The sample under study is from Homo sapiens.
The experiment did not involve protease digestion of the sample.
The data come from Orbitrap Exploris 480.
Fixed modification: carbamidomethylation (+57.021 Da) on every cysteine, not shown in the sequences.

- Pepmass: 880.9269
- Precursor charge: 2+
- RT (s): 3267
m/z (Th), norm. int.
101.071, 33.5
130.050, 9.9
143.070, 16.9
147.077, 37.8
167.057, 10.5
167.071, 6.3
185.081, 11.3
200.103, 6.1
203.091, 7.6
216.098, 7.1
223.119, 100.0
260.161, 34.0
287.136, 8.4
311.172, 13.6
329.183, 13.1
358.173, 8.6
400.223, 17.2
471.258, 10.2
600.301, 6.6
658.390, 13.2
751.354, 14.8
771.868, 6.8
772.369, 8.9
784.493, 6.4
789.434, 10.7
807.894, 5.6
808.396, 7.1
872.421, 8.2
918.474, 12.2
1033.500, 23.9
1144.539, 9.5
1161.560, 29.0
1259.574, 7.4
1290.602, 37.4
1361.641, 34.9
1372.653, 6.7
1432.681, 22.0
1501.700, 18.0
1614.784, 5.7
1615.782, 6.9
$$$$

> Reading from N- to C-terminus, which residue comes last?
Glutamine [Q].

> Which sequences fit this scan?
LSQAAEQDEMRLELQ
Confidence in the match: 99%

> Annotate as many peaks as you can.
y1 +Q (147.077), y2 +L (260.161), y5 +RLE (658.390), y6 +M (789.434), y7 +E (918.474), y8 +D (1033.500), y9 +Q (1161.560), y10 +E (1290.602), y11 +A (1361.641), y12 +A (1432.681), b3 +LSQ (329.183), b4 +A (400.223), b5 +A (471.258), b6 +E (600.301), b11 (1259.574), b12 +L (1372.653), b13 +E (1501.700), b13^2 (751.354), b14 +L (1614.784), b14^2 (807.894), y1-17 (130.050), y9-17 (1144.539), y13-18^2 (771.868), b3-18 (311.172), prec-17^2 (872.421), internal-QA (200.103), internal-SQ (216.098), internal-SQA (287.136), internal-SQAA (358.173), imm(Q) (101.071), y13-18^2+i (772.369), b14^2+i (808.396), b14+i (1615.782)

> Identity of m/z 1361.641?
Peak m/z 1361.641 -> y11: the last 11 residues (AEQDEMRLELQ), charge 1+.

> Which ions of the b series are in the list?
b3, b4, b5, b6, b11, b12, b13 and b14.